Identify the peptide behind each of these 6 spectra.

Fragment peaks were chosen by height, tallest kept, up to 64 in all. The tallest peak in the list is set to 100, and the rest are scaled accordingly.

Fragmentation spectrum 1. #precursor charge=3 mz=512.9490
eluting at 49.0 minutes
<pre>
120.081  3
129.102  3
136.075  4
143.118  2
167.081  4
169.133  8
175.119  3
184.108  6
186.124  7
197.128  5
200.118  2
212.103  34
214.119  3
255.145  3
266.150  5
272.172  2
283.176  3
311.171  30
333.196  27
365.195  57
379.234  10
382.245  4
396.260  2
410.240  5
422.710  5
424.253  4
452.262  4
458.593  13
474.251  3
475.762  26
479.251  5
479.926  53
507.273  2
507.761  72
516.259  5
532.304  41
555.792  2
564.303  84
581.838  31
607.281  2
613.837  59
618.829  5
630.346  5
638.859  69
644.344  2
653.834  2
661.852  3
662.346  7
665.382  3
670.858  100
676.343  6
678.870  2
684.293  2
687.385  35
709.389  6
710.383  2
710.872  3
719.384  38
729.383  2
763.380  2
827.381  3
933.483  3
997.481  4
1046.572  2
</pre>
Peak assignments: 169.133 is a(2); 175.119 is y(1); 184.108 is PN-CO internal; 186.124 is NV-CO internal; 197.128 is b(2); 212.103 is PN internal; 214.119 is NV internal; 255.145 is y(2)-NH3; 272.172 is y(2); 283.176 is a(3); 311.171 is b(3); 333.196 is y(6)-CH4SO²⁺; 365.195 is y(6)²⁺; 382.245 is a(4); 410.240 is b(4); 422.710 is y(7)²⁺; 424.253 is PNVI internal; 452.262 is y(4)-CH4SO; 475.762 is y(9)-CH4SO²⁺; 479.251 is y(8)²⁺; 479.926 is y(13)³⁺; 507.273 is p-NH3³⁺; 507.761 is y(9)²⁺; 516.259 is y(4); 532.304 is y(10)-CH4SO²⁺; 555.792 is y(10)-NH3²⁺; 564.303 is y(10)²⁺; 581.838 is y(11)-CH4SO²⁺; 613.837 is y(11)²⁺; 638.859 is y(12)-CH4SO²⁺; 661.852 is y(12)-H2O²⁺; 662.346 is y(12)-NH3²⁺; 665.382 is y(6)-CH4SO; 670.858 is y(12)²⁺; 687.385 is y(13)-CH4SO²⁺; 710.383 is y(13)-H2O²⁺; 710.872 is y(13)-NH3²⁺; 719.384 is y(13)²⁺; 729.383 is y(6); 827.381 is y(7)-NH3; 997.481 is y(9)-NH3
Hits:
  VPNVIGLDGRPM(ox)PR | confident
Modifications: oxidation on M12
Theoretical neutral mass: 1535.8242 Da
Intensity explained: 90%
Protein's organism: Pisum sativum
Order taken from the database: G9-R10, P11-M12

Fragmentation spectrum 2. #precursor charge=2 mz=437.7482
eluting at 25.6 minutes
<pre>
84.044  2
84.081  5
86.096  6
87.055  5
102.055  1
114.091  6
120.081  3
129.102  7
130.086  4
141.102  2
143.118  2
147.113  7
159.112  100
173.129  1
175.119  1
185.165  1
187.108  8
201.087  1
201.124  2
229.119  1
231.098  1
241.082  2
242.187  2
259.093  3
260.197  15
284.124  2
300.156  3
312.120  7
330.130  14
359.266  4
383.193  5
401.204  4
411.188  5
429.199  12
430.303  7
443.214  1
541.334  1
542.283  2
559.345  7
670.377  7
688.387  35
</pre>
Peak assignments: 84.044 is immonium E-H2O; 84.081 is immonium K-NH3; 86.096 is immonium L/I; 102.055 is immonium E; 129.102 is y(1)-H2O; 130.086 is y(1)-NH3; 147.113 is y(1); 159.112 is a(2); 187.108 is b(2); 201.087 is EA internal; 201.124 is VE-CO internal; 229.119 is VE internal; 231.098 is EE-CO internal; 241.082 is EE-H2O internal; 242.187 is y(2)-H2O; 259.093 is EE internal; 260.197 is y(2); 300.156 is EAV internal; 312.120 is EEA-H2O internal; 330.130 is EEA internal; 359.266 is y(3); 429.199 is VEEA internal; 430.303 is y(4); 541.334 is y(5)-H2O; 559.345 is y(5); 670.377 is y(6)-H2O; 688.387 is y(6)
Hits:
  SVEEAVIK | confident
Modifications: none
Theoretical neutral mass: 873.4807 Da
Intensity explained: 87%
Protein's organism: Pisum sativum
Order taken from the database: S1-V2

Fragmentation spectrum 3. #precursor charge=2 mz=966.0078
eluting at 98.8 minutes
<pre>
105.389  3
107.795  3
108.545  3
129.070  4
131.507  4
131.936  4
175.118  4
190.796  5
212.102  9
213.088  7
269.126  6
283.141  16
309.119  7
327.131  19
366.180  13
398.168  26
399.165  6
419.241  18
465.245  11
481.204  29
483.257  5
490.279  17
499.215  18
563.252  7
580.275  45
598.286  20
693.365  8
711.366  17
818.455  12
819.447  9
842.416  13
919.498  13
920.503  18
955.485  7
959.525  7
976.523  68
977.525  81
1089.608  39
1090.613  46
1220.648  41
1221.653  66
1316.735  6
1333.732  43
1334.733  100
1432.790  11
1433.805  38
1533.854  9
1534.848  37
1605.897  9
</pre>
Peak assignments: 175.118 is y(1); 212.102 is PN internal; 213.088 is b(2); 283.141 is PNA internal; 309.119 is b(3)-H2O; 327.131 is b(3); 398.168 is b(4); 419.241 is y(3); 481.204 is b(5)-H2O; 483.257 is PNATV internal; 490.279 is y(4); 499.215 is b(5); 580.275 is b(6)-H2O; 598.286 is b(6); 693.365 is b(7)-H2O; 711.366 is b(7); 818.455 is y(8); 842.416 is b(8); 919.498 is y(9); 955.485 is b(9); 976.523 is y(10); 977.525 is y(10)+i; 1089.608 is y(11); 1090.613 is y(11)+i; 1220.648 is y(12); 1333.732 is y(13); 1432.790 is y(14); 1533.854 is y(15)
Hits:
  DPNATVIMLGTGTGIAPFR | confident
Modifications: none
Theoretical neutral mass: 1929.9982 Da
Intensity explained: 65%
Order taken from the database: D1-P2, G12-I15, P17-F18

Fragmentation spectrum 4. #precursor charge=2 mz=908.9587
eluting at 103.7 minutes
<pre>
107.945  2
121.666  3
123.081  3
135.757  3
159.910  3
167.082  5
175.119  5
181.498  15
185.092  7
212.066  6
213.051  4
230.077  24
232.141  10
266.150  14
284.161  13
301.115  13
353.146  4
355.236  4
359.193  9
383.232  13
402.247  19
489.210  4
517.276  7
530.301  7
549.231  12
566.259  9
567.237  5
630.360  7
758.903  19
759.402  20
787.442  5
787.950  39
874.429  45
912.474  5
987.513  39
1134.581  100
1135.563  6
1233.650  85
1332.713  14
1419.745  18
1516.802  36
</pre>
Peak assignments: 167.082 is PS-H2O internal; 175.119 is y(1); 185.092 is PS internal; 212.066 is b(2)-H2O; 213.051 is b(2)-NH3; 230.077 is b(2); 232.141 is y(2); 266.150 is PSV-H2O internal; 284.161 is PSV internal; 301.115 is b(3); 383.232 is PSVV internal; 402.247 is y(4); 517.276 is y(5); 530.301 is PSVVF internal; 566.259 is b(6)-H2O; 567.237 is b(6)-NH3; 630.360 is y(6); 758.903 is y(14)²⁺; 759.402 is y(7); 874.429 is y(8); 987.513 is y(9); 1134.581 is y(10); 1233.650 is y(11); 1332.713 is y(12); 1419.745 is y(13); 1516.802 is y(14)
Hits:
  DNAPSVVFIDELDAVGR | confident
Modifications: none
Theoretical neutral mass: 1815.9003 Da
Intensity explained: 82%
Protein's organism: Pisum sativum
Order taken from the database: D1-N2, A14-V15

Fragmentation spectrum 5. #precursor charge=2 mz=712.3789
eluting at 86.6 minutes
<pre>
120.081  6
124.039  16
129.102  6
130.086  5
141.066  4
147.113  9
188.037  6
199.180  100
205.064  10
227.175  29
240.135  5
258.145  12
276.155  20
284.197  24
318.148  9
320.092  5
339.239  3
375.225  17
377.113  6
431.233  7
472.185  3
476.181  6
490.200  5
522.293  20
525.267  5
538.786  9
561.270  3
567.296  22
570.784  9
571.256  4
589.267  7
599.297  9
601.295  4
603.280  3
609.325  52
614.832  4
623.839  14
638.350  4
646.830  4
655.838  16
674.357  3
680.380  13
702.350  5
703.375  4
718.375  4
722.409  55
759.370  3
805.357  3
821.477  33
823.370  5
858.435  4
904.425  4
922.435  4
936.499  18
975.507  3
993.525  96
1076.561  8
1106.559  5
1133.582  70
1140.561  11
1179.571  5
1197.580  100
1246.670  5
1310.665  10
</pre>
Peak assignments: 120.081 is immonium F; 129.102 is y(1)-H2O; 130.086 is y(1)-NH3; 147.113 is y(1); 199.180 is a(2); 205.064 is GM(ox) internal; 227.175 is b(2); 258.145 is y(2)-H2O; 276.155 is y(2); 284.197 is b(3); 318.148 is LGM(ox) internal; 320.092 is M(ox)GD internal; 375.225 is y(3); 377.113 is GM(ox)GD internal; 431.233 is b(4); 522.293 is y(4); 538.786 is y(10)-CH4SO²⁺; 567.296 is y(11)-CH4SO²⁺; 570.784 is y(10)²⁺; 599.297 is y(11)²⁺; 603.280 is b(6); 609.325 is y(5); 623.839 is y(12)-CH4SO²⁺; 638.350 is b(7)-CH4SO; 646.830 is y(12)-H2O²⁺; 655.838 is y(12)²⁺; 674.357 is a(7); 680.380 is p-CH4SO²⁺; 702.350 is b(7); 703.375 is p-H2O²⁺; 722.409 is y(6); 821.477 is y(7); 936.499 is y(8); 975.507 is y(9)-H2O; 993.525 is y(9); 1076.561 is y(10)-CH4SO; 1133.582 is y(11)-CH4SO; 1140.561 is y(10); 1179.571 is y(11)-H2O; 1197.580 is y(11); 1246.670 is y(12)-CH4SO; 1310.665 is y(12)
Hits:
  ILGM(ox)GDVLSFVEK | confident
Modifications: oxidation on M4
Theoretical neutral mass: 1422.7429 Da
Intensity explained: 89%
Order taken from the database: none

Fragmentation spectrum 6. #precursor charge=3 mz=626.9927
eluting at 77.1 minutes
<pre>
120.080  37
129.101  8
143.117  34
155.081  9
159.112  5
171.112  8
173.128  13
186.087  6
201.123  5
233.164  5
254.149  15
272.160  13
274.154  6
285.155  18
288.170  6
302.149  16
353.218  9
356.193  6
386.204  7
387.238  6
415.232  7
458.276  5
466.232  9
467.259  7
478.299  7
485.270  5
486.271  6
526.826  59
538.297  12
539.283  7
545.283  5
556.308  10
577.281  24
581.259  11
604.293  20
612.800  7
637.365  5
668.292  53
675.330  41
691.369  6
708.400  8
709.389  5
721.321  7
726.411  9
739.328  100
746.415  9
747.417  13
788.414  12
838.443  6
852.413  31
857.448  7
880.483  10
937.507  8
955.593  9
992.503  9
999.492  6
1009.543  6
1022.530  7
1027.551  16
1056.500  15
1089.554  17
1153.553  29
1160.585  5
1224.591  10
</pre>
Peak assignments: 120.080 is immonium F; 129.101 is y(1)-H2O; 143.117 is a(2); 155.081 is PG internal; 171.112 is b(2); 186.087 is NA internal; 201.123 is y(2)-NH3; 254.149 is b(3)-H2O; 272.160 is b(3); 285.155 is VNA internal; 302.149 is PGF internal; 353.218 is b(4)-H2O; 356.193 is NAVA internal; 386.204 is TVNA internal; 415.232 is PGFI internal; 466.232 is y(4); 467.259 is b(5)-H2O; 485.270 is b(5); 486.271 is PGFIA internal; 538.297 is b(6)-H2O; 539.283 is b(6)-NH3; 545.283 is y(11)-CH4SO²⁺; 556.308 is b(6); 577.281 is y(11)²⁺; 581.259 is y(5); 604.293 is y(6)-CH4SO; 612.800 is y(12)²⁺; 637.365 is b(7)-H2O; 668.292 is y(6); 675.330 is y(7)-CH4SO; 708.400 is b(8)-H2O; 709.389 is b(8)-NH3; 721.321 is y(7)-H2O; 726.411 is b(8); 739.328 is y(7); 788.414 is y(8)-CH4SO; 852.413 is y(8); 880.483 is b(10); 992.503 is y(10)-CH4SO; 1009.543 is b(11)-H2O; 1027.551 is b(11); 1056.500 is y(10); 1089.554 is y(11)-CH4SO; 1153.553 is y(11); 1160.585 is y(12)-CH4SO; 1224.591 is y(12)
Hits:
  GITVNAVAPGFIASDM(ox)TAK | confident
Modifications: oxidation on M16
Theoretical neutral mass: 1877.9557 Da
Intensity explained: 79%
Protein's organism: Pisum sativum
Order taken from the database: G1-I2, V4-N5, M16-K19

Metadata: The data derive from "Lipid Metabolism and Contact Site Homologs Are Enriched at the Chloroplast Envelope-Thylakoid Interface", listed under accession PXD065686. This one is from Lathyrus oleraceus. Proteins were subjected to digestion with trypsin. Measurements were performed with Orbitrap Eclipse as the instrument.